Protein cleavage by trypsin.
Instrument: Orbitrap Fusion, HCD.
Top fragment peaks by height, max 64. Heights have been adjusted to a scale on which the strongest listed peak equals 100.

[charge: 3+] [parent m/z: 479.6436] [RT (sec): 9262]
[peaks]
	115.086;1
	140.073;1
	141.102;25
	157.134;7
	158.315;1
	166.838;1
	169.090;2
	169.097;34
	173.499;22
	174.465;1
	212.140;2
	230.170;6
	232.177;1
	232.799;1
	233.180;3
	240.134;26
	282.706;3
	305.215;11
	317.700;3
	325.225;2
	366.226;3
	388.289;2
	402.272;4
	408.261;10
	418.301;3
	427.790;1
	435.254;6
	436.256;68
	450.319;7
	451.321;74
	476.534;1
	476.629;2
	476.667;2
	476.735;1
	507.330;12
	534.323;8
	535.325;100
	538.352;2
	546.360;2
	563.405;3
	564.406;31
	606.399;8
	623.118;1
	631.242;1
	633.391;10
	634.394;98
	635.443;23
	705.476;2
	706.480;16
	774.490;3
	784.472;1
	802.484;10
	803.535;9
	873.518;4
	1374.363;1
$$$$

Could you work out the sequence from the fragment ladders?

The neutral mass calculated from the precursor m/z 479.6436 and charge 3+ is 1435.909 Da.

In the y series, reading runs from the C-terminus and begins at water plus a proton (19.018):
y1 451.321: +432.303 = K(+304.21)
y2 564.406: +113.085 = L/I
y3 635.443: +71.037 = A
y4 706.480: +71.037 = A
y5 803.535: +97.055 = P
How far from the last y ion to MH+? 633.38 = residues not identified by this step

b series | from N-terminus | start H+ (1.007):
b1 436.256: +435.249 = M with the terminal +304.21
b2 535.325: +99.069 = V
b3 634.394: +99.069 = V
b5 802.484: +168.090 = a gap (could be A + P, in either order)
b6 873.518: +71.034 = A
From the last b ion to the whole peptide (MH+ - H2O): 545.39 = a gap (could be K(+304.21) + L/I, in either order)

Assigned peptide [TMTpro]-MVVPAALK[TMTpro], theoretical mass 1435.908 Da. The ladders do not distinguish L from I.

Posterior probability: 0.99
Labelled peaks:
451.321 y1
564.406 y2
282.706 y2 2+
635.443 y3
706.480 y4
803.535 y5
402.272 y5 2+
436.256 b1
535.325 b2
634.394 b3
802.484 b5
873.518 b6
784.472 b5-H2O
408.261 a1
507.330 a2
606.399 a3
774.490 a5
141.102 int PA-CO
169.097 int PA
240.134 int PAA
305.215 intact tag